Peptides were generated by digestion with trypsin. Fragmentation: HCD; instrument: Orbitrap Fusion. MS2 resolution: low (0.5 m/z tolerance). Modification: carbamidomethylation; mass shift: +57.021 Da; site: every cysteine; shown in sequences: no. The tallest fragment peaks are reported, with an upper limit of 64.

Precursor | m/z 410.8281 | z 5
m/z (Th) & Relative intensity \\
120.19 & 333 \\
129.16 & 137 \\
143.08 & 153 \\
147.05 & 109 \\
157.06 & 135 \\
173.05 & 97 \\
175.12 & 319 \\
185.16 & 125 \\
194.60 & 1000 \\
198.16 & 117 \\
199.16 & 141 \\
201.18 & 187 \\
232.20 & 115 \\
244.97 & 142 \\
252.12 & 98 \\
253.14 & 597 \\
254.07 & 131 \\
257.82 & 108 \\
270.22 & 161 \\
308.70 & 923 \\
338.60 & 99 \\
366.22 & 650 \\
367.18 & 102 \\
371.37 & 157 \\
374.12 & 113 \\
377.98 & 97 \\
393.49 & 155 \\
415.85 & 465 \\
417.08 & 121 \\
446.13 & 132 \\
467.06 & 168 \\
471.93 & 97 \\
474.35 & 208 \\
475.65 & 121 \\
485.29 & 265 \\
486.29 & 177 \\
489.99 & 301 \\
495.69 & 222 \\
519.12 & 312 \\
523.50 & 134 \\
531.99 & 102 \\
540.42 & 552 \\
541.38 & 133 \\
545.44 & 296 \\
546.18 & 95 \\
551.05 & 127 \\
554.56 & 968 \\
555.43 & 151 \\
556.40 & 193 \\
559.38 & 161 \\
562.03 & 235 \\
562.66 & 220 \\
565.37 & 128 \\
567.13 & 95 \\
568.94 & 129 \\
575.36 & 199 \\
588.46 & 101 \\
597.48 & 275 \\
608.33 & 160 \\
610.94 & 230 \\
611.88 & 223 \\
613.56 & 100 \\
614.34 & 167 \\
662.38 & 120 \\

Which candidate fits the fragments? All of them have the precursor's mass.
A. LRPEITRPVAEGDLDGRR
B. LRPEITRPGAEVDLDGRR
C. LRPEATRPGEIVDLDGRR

Candidate C. Matched b and y ions: 12 for A, 13 for B and 18 for C.

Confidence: very strong, 99%
Fragment ions:
mz,ion
175.12,y1
194.60,y3^2+
253.14,b2-NH3
270.22,b2
308.70,y5^2+
366.22,y6^2+
415.85,y7^2+
489.99,b9^2+
519.12,y14^3+
554.56,b10^2+
565.37,y10^2+
610.94,b11^2+